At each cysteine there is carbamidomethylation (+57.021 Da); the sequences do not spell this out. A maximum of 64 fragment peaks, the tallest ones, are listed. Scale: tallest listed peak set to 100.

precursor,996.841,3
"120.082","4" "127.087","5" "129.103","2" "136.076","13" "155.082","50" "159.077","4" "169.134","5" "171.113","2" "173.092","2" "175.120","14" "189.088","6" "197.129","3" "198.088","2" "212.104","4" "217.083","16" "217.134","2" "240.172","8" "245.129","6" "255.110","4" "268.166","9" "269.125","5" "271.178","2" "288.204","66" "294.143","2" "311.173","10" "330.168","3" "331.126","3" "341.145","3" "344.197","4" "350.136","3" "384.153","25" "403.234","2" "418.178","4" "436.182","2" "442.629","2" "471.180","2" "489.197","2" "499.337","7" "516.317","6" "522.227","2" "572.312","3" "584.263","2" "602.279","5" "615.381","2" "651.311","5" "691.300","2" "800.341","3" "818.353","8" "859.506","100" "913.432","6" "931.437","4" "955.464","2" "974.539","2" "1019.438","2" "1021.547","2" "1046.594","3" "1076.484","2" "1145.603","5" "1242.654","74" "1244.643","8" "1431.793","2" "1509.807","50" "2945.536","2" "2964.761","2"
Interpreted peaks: 120.082 is immonium F; 127.087 is int. PG-CO; 136.076 is immonium Y; 155.082 is int. PG; 159.077 is int. GT; 171.113 is int. LG; 175.120 is y(1); 189.088 is a(2); 217.083 is b(2); 217.134 is int. PF-CO; 245.129 is int. PF; 268.166 is int. IPG; 269.125 is int. PGN; 271.178 is y(2)-NH3; 288.204 is y(2); 330.168 is b(3); 331.126 is int. SGAD; 344.197 is int. PFV; 384.153 is int. PGND; 403.234 is y(3); 436.182 is int. YGNT; 516.317 is y(4); 572.312 is int. PFVLD; 615.381 is y(5); 800.341 is b(9)-H2O; 818.353 is b(9); 859.506 is y(7); 913.432 is b(10)-H2O; 931.437 is b(10); 974.539 is y(8); 1076.484 is b(11)-H2O; 1145.603 is y(10); 1242.654 is y(11); 1509.807 is y(14)
Candidate peptides:
* SELGTSGADIYGNTIPGLPGNDPFVLDLR (99%)
Modified residues: none; Elemental formula: C132H206N34O45; Theoretical neutral mass: 2987.4876 Da; Cleavages seen: 14 of 28; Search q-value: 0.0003; Protein match: Flagellar Assembly Protein A N-terminal region domain-containing protein (HMPREF9195_01537, A0AA87NLS8); Location: 223-251; Measured neutral mass: 2987.501 Da; Residues the ladder does not order: S1-E2, G4-D9, Y11-I15, P16-L18, G20-N21, P23-F24

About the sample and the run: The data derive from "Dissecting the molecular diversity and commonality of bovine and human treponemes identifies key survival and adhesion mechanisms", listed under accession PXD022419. Recorded for this sample: organism: Treponema sp. T19; material: cell pellet. Digestion of the proteins employed trypsin. MS instrument: Q Exactive.